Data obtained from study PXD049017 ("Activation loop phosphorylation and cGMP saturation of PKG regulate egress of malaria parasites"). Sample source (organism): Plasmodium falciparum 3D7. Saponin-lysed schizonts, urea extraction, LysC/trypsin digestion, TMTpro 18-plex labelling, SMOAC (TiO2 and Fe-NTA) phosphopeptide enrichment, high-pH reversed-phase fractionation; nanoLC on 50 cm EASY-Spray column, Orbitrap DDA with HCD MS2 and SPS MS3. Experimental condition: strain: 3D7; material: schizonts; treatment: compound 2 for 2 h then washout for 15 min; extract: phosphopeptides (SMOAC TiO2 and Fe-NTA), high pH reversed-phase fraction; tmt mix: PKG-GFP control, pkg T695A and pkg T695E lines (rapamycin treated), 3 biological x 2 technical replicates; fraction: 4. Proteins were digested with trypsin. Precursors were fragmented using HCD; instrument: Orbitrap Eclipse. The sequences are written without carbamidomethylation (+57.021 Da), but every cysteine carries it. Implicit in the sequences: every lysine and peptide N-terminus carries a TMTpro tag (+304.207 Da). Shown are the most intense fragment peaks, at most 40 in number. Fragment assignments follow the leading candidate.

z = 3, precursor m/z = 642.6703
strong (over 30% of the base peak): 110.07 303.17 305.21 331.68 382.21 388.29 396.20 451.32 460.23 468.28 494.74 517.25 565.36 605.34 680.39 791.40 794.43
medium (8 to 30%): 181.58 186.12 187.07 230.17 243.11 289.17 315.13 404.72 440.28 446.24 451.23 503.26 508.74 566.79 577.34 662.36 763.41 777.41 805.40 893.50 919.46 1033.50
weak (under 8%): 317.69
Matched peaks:
immonium H	110.07
internal GE	187.07
internal QN	243.11
b_2²⁺	303.17
cleaved tag	305.21
internal GEQ	315.13
b_3²⁺	331.68
b_4²⁺	396.20
a_1	440.28
b_5-H2O²⁺	451.23
y_1	451.32
b_5²⁺	460.23
b_1	468.28
b_6-NH3²⁺	508.74
b_6²⁺	517.25
y_2	565.36
b_7²⁺	566.79
a_2	577.34
b_2	605.34
b_3	662.36
y_3	680.39
a_4	763.41
y_4-NH3	777.41
b_4	791.40
y_4	794.43
y_5	893.50
b_5	919.46
b_6	1033.50
Peptide: YHGEQNVNDNK (0.99)
Modifications: only the fixed ones
Precursor mass error: +0.1 ppm
Cleavages seen: 10 of 10
Taxon: Plasmodium falciparum
Precursor neutral mass: 1924.989 Da